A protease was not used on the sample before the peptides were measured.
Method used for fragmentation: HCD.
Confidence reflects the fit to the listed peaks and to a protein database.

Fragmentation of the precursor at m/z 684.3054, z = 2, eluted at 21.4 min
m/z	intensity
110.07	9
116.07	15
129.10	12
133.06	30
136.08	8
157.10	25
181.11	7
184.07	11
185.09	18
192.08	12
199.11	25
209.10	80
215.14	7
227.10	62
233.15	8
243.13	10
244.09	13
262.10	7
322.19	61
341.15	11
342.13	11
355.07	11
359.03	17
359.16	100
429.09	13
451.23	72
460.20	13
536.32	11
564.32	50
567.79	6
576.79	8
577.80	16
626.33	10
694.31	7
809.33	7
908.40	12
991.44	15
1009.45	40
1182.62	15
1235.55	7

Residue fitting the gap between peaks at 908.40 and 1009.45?
The residue mass of threonine (T) is 101.05, which matches the gap of 101.05.

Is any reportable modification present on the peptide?
No, nothing to report.

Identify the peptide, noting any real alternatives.
KDYTGEDVTPEN 99%

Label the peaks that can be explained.
  359.16 y3
  227.10 b2-17
  1009.45 b9
  133.06 y1
  991.44 b9-18
  460.20 y4
  244.09 y2-18
  908.40 b8
  341.15 y3-18
  342.13 y3-17
  136.08 Imm-Y
  1235.55 b11
  809.33 b7
  262.10 y2
  694.31 b6

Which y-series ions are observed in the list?
y1, y2, y3 and y4.

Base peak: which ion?
m/z 359.16: y3, the last 3 residues (PEN), charge 1+.

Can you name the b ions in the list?
b6, b7, b8, b9 and b11.

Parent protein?
Legumain (Lgmn, O89017), residues 103 to 114.